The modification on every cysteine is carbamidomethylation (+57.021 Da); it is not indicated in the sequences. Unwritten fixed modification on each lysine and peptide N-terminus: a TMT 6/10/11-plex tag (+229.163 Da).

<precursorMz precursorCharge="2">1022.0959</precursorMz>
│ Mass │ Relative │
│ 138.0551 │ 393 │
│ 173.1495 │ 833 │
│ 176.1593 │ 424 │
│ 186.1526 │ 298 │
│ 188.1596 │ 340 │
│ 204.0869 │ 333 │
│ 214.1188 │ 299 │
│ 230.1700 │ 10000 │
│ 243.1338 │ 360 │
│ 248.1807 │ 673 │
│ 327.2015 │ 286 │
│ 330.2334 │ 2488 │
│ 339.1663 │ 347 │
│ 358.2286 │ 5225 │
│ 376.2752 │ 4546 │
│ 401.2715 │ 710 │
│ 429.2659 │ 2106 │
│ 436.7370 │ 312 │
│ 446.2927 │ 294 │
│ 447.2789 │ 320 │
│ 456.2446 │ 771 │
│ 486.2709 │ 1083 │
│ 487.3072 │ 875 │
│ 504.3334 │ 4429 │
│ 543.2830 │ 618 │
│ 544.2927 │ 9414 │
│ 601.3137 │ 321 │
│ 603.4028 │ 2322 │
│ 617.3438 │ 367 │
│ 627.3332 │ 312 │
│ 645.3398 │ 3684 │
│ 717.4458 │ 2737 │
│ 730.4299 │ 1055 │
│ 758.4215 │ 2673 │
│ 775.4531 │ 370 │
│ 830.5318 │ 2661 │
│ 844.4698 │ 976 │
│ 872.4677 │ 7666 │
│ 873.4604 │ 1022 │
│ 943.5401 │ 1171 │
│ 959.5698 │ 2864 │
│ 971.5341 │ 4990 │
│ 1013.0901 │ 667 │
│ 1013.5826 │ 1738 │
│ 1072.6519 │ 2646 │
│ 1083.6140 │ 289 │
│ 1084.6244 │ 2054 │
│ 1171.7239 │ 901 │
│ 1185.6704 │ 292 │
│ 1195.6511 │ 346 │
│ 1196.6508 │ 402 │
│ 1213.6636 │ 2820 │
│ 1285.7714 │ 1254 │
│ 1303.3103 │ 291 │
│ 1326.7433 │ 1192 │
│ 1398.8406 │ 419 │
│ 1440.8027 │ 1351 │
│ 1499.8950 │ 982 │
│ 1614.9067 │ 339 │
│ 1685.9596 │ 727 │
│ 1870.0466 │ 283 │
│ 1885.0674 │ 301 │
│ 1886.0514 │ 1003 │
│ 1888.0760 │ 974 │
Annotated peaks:
* 376.2752 = y1 +K
* 504.3334 = y2 +Q
* 603.4028 = y3 +V
* 717.4458 = y4 +N
* 830.5318 = y5 +L
* 959.5698 = y6 +E
* 1072.6519 = y7 +I
* 1171.7239 = y8 +V
* 1285.7714 = y9 +N
* 1398.8406 = y10 +L
* 1499.8950 = y11 +T
* 1685.9596 = y13 +AD
* 358.2286 = b1 +Q
* 429.2659 = b2 +A
* 544.2927 = b3 +D
* 645.3398 = b4 +T
* 758.4215 = b5 +L
* 872.4677 = b6 +N
* 971.5341 = b7 +V
* 1084.6244 = b8 +I
* 1213.6636 = b9 +E
* 1326.7433 = b10 +L
* 1440.8027 = b11 +N
* 487.3072 = y2-17
* 627.3332 = b4-18
* 1195.6511 = b9-18
* 330.2334 = a1
* 401.2715 = a2
* 617.3438 = a4
* 730.4299 = a5
* 844.4698 = a6
* 943.5401 = a7
* 1185.6704 = a9
* 1013.0901 = parent-18^2+
* 1013.5826 = parent-17^2+
* 214.1188 = internal-NV
* 243.1338 = internal-IE
* 327.2015 = internal-LNV
* 456.2446 = internal-NVIE
* 230.1700 = tag ion
* 1196.6508 = b9-18 isotope
Sequences that fit:
- QADTLNVIELNVQK | 0.99
Modified residues: only the fixed ones; Chemical formula: C84[13C]8H157N21[15N]2O28; Monoisotopic mass: 2042.1777 Da; Matched intensity: 89%; Bond coverage: 13 of 13; Protein match: Syntaxin-11 (STX11, O75558); Location: 238-251; Taxon: Homo sapiens; Residues the ladder does not order: none

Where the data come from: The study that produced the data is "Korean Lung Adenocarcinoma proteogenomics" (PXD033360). The sample comes from Homo sapiens. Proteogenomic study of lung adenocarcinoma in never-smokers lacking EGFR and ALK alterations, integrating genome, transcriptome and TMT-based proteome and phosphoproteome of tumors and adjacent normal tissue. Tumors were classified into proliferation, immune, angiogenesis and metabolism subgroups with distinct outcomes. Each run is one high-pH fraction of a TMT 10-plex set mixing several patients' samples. Sample conditions: material: lung tissue; clinical group: never-smoker lung adenocarcinoma without EGFR or ALK alteration; extract: tryptic peptides, high-pH reversed-phase fraction, global proteome; fraction: 19. Digestion of the proteins employed trypsin. Run on Q Exactive, fragmented with HCD.